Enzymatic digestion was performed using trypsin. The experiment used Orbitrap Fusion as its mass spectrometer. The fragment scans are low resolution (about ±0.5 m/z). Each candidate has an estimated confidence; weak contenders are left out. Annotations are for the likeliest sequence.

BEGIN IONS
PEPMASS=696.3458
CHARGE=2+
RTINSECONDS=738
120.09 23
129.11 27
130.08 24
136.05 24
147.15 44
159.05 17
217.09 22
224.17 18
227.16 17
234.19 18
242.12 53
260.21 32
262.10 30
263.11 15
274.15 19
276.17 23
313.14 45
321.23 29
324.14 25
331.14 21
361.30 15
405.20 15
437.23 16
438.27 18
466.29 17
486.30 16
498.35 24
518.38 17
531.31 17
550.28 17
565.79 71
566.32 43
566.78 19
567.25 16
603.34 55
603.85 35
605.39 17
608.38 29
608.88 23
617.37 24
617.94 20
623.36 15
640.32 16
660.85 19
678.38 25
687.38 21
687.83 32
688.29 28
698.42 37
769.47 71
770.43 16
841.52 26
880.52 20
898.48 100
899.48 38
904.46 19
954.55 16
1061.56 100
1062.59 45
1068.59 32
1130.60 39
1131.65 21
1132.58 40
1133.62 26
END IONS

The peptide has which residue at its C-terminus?
The residue is lysine (K).

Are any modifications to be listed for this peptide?
No modifications to list.

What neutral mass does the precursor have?
1390.677 Da, obtained as 2 × (m/z − 1.00728).

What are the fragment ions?
y1 (147.15), y2 (260.21), y3 (361.30), y4 (498.35), y6 (698.42), y7 (769.47), y8 (898.48), y9 (1061.56), y9²⁺ (531.31), y10 (1132.58), y11²⁺ (617.37), y12²⁺ (660.85), b2 (159.05), b4 (331.14), b6 (623.36), y1-H2O (129.11), y8-H2O (880.52), b3-H2O (242.12), b4-H2O (313.14), b6-H2O (605.39), a5 (466.29), p-H2O²⁺ (687.83), Imm-Y (136.05), y7+i (770.43), y8+i (899.48), y9+i (1062.59), y10+i (1133.62)

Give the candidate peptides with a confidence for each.
1. ASTAYEAAEHTIK (confidence 0.99)

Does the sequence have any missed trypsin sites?
None were missed.

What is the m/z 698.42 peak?
At m/z 698.42: y6, corresponding to the last 6 residues (AEHTIK), charge 1+.

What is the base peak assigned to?
The peak at m/z 1061.56 is y9: the last 9 residues (YEAAEHTIK), charge 1+.

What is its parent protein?
4Fe-4S ferredoxin iron-sulfur binding domain protein (Nmar_0443, A9A5E0), residues 218 to 230.